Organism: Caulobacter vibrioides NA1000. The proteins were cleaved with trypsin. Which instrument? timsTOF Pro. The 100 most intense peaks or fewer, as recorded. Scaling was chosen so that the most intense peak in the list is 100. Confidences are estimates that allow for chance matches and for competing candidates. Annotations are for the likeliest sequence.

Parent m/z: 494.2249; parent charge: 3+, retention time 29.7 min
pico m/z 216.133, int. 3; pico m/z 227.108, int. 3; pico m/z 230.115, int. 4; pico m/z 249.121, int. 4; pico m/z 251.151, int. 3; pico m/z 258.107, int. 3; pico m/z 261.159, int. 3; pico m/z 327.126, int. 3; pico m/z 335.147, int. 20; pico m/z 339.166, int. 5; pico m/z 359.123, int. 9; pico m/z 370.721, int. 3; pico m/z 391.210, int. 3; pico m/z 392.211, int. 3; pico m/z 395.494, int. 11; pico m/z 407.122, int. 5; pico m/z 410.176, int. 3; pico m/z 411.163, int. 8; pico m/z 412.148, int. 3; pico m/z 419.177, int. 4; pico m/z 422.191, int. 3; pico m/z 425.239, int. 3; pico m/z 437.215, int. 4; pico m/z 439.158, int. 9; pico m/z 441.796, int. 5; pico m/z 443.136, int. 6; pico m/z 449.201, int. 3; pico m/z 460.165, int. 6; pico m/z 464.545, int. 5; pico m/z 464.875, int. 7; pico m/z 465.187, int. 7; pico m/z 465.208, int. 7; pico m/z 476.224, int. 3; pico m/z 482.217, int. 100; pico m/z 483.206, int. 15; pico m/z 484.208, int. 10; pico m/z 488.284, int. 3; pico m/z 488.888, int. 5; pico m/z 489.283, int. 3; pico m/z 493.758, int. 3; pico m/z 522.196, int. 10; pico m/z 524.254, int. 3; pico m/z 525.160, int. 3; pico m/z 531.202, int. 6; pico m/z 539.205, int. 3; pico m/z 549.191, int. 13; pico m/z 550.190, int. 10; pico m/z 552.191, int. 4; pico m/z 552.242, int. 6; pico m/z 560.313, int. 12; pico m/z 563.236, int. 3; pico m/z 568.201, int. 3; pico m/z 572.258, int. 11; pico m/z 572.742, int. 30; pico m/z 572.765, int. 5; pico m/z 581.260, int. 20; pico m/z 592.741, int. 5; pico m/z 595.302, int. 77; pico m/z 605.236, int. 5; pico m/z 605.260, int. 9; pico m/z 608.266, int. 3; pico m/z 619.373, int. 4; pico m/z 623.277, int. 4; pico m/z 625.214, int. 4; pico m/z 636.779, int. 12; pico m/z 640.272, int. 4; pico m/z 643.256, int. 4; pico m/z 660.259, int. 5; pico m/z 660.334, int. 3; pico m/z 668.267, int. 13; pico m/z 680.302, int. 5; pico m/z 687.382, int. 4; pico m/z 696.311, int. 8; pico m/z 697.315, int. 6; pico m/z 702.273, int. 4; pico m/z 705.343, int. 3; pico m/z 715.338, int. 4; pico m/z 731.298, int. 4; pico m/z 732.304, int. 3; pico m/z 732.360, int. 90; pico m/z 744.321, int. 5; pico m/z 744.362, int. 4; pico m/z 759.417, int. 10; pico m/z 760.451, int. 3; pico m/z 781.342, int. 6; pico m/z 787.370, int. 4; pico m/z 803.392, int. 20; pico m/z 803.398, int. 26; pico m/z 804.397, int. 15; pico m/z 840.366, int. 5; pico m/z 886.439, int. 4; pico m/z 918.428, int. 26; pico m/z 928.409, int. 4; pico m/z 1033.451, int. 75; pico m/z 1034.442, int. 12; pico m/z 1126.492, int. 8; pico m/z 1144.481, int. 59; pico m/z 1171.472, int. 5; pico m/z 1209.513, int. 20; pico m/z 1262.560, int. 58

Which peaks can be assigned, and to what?
internal-TQ: 230.12
internal-FT: 249.12
internal-HI: 251.15
internal-IF: 261.16
y2: 335.15
internal-DAHI: 437.22
internal-DDAH: 439.16
internal-TQDD: 460.17
y3-NH3: 465.19
y3: 482.22
y9-H2O++: 572.26
y9-NH3++: 572.74
y9-H2O++ 13C: 572.77
y9++: 581.26
y4: 595.30
y10-NH3++: 623.28
b6-H2O: 660.26
y11-H2O++: 696.31
y5-NH3: 715.34
b7-H2O: 731.30
b7-H2O 13C: 732.30
y5: 732.36
y6: 803.40
y6 13C: 804.40
y7: 918.43
y8: 1033.45
y9-NH3: 1144.48
y10: 1262.56

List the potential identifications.
* AFTQDDAHIFC(+57.02)R	secure, 99%

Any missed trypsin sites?
None.

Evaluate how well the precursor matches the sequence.
theoretical_mz=494.2261; error=-2.4 ppm.